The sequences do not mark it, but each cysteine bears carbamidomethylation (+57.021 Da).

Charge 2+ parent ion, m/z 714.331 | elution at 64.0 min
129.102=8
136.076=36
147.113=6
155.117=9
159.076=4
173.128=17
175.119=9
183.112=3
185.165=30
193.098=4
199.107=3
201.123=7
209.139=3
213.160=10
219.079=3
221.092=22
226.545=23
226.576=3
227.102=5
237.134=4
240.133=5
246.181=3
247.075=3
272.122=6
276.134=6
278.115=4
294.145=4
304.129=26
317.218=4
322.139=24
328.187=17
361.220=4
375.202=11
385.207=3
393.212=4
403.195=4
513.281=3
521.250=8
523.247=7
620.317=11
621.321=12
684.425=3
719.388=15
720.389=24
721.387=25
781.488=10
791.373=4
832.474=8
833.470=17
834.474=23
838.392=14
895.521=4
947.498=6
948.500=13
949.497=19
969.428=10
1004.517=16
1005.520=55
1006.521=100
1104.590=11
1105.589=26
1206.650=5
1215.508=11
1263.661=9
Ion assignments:
* 136.076 = Imm-Y
* 185.165 = a2
* 328.187 = b3
* 838.392 = y8
* 1215.508 = y11
* 969.428 = y9
* 213.160 = b2
* 129.102 = y1-H2O
* 147.113 = y1
* 317.218 = y3
* 246.181 = y2
Ranked matches: {"LVDMMGDDYAAVK": 0.99}
Mods: none
Elemental formula: C61H98N14O21S2
Calculated monoisotopic mass: 1426.6472 Da
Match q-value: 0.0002
Another precursor seems to contribute: YGTVGDIVVCSVR [z=2] - y1 175.119, b2 221.092, b3 322.139, y3 361.220, y4 521.250, y5 620.317, y6 719.388, y7 832.474, y8 947.498, y9 1004.517

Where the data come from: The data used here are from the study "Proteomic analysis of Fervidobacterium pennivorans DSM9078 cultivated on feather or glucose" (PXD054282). The material is from Fervidobacterium pennivorans DSM 9078. Experimental condition: strain: DSM 9078; genome: CP003260. The proteins underwent trypsin digestion. These spectra were measured on Orbitrap Exploris 480.